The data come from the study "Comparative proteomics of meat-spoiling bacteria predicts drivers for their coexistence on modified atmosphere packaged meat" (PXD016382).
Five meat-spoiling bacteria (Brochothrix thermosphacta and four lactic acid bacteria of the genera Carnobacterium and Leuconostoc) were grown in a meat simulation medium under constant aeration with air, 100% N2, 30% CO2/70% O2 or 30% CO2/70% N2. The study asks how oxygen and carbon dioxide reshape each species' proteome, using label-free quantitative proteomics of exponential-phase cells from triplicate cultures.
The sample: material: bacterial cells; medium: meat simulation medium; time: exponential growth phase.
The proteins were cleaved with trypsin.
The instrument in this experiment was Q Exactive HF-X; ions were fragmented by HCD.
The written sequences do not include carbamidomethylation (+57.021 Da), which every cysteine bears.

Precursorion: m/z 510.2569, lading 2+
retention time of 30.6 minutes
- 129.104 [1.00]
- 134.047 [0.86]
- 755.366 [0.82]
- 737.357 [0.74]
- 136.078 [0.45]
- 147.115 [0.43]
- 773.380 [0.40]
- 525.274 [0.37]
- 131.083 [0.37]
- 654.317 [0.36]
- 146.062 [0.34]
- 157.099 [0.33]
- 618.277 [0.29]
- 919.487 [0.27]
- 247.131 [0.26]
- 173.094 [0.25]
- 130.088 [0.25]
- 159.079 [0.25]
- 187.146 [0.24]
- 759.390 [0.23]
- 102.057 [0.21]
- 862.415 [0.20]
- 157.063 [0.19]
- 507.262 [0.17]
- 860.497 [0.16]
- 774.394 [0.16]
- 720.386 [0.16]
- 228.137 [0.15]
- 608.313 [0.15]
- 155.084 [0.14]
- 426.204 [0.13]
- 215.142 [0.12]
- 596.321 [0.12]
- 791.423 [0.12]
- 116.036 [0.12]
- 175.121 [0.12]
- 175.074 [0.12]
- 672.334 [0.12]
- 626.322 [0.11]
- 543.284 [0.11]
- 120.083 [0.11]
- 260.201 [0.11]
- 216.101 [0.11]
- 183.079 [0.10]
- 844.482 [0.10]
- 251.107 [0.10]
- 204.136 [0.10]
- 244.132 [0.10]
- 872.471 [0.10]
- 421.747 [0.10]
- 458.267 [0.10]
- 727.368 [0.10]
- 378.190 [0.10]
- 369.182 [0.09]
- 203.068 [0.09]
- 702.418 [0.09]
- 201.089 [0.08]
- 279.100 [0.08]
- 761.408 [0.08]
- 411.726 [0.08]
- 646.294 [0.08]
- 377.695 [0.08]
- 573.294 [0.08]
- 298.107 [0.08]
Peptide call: EADKVETID
Confidence in the match: 0.99
Modified residues: none | Molecular formula: C42H70N10O19 | Precursor error: +17.0 ppm | Share of listed intensity explained: 33% | Backbone bonds with an ion: 5 of 8
Matched peaks:
102.057: a1
116.036: y1-18
134.047: y1
173.094: a2
183.079: b2-18
201.089: b2
247.131: y2
298.107: b3-18
378.190: b7-18(2+)
426.204: b4-18
458.267: internal-KVET
525.274: b5-18
543.284: b5
654.317: b6-18
672.334: b6
755.366: b7-18
773.380: b7
Likely interfering peptide: VGAATETELK, charge 2, m/z 509.78; its peaks: y1 147.115, b2 157.099, b3 228.137, y2 260.201, y6 720.386, y7 791.423, y9 919.487